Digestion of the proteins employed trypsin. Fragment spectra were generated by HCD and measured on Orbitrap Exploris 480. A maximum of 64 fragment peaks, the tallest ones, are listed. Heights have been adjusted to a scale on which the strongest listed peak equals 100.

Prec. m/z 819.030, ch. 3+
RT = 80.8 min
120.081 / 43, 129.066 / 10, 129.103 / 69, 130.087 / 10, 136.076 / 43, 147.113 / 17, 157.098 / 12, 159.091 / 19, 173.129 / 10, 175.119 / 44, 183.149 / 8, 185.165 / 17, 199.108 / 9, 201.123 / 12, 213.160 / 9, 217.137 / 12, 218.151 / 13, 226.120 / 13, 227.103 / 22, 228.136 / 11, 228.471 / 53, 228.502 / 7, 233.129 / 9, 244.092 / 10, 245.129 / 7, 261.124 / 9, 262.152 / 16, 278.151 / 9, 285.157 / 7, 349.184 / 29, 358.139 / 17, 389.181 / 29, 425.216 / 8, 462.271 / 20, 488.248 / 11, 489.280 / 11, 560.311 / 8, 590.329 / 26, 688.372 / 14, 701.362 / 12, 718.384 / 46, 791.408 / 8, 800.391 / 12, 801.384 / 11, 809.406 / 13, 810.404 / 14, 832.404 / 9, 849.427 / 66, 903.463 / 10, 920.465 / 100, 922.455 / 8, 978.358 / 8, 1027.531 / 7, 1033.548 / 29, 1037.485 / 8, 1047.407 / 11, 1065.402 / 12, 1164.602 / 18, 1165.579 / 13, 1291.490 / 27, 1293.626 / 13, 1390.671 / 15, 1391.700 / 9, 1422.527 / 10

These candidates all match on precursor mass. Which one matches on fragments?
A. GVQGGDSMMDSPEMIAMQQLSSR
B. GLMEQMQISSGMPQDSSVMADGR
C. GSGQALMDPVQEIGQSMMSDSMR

GVQGGDSMMDSPEMIAMQQLSSR, labeled A.

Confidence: 99%
Identified fragments:
| m/z | ion |
|---|---|
| 129.103 | a(2) |
| 157.098 | b(2) |
| 173.129 | int LS-28 |
| 175.119 | y(1) |
| 199.108 | int PE-28 |
| 201.123 | int LS |
| 227.103 | int PE |
| 228.136 | int VQ |
| 245.129 | y(2)-17 |
| 262.152 | y(2) |
| 285.157 | b(3) |
| 349.184 | y(3) |
| 358.139 | int QGGD |
| 425.216 | y(7)(2+) |
| 462.271 | y(4) |
| 590.329 | y(5) |
| 701.362 | y(6)-17 |
| 718.384 | y(6) |
| 832.404 | y(7)-17 |
| 849.427 | y(7) |
| 920.465 | y(8) |
| 978.358 | b(10) |
| 1033.548 | y(9) |
| 1047.407 | b(11)-18 |
| 1065.402 | b(11) |
| 1164.602 | y(10) |
| 1291.490 | b(13) |
| 1293.626 | y(11) |
| 1390.671 | y(12) |
| 1422.527 | b(14) |